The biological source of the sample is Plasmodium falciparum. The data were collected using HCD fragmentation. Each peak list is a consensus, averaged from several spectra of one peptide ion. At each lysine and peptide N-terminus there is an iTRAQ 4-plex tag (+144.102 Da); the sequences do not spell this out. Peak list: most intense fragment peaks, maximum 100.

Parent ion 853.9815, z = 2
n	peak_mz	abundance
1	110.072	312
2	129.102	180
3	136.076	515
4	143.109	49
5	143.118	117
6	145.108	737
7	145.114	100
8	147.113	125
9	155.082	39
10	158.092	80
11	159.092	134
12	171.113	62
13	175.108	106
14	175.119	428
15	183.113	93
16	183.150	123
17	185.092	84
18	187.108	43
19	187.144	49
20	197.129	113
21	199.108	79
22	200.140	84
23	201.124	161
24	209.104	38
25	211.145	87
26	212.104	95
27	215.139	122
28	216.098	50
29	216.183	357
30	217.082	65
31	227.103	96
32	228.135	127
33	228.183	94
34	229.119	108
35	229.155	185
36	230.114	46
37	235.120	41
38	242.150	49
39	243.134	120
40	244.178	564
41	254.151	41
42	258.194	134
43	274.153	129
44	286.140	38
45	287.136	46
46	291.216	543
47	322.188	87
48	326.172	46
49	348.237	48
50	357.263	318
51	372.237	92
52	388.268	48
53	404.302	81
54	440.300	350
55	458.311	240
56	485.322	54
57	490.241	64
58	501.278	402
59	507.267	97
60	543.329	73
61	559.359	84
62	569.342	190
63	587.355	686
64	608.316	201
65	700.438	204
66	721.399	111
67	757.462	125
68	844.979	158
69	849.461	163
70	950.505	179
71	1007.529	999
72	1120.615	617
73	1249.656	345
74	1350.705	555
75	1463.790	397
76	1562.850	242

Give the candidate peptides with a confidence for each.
{"VLTELGTQITNAFR": "99%"}

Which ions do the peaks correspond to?
y9+ at 1007.529; cleaved tag at 145.108; b4+ at 587.355; y10+ at 1120.615; b1+ at 244.178; y12+ at 1350.705; y1+ at 175.119; y13+ at 1463.790; a1+ at 216.183; b3-H2O+ at 440.300; y11+ at 1249.656; b2+ at 357.263; b3+ at 458.311; b5+ at 700.438; y5+ at 608.316; b4-H2O+ at 569.342; y8+ at 950.505; y7+ at 849.461; precursor-H2O++ at 844.979; b6+ at 757.462; LT internal at 215.139; EL internal at 243.134; LG-CO internal at 143.118; LT-H2O internal at 197.129; y6+ at 721.399; y4+ at 507.267; TQ-H2O internal at 212.104; y2+ at 322.188; a4+ at 559.359; y1-NH3+ at 158.092; y4-NH3+ at 490.241; LG internal at 171.113; TN internal at 216.098; QI internal at 242.150; LT-CO internal at 187.144; GTQ internal at 287.136; TQ internal at 230.114

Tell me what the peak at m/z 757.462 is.
m/z 757.462 is assigned as b6+, that is, the first 6 residues (VLTELG), charge 1+.

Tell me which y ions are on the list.
y1, y2, y4, y5, y6, y7, y8, y9, y10, y11, y12 and y13.

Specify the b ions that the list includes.
b1, b2, b3, b4, b5 and b6.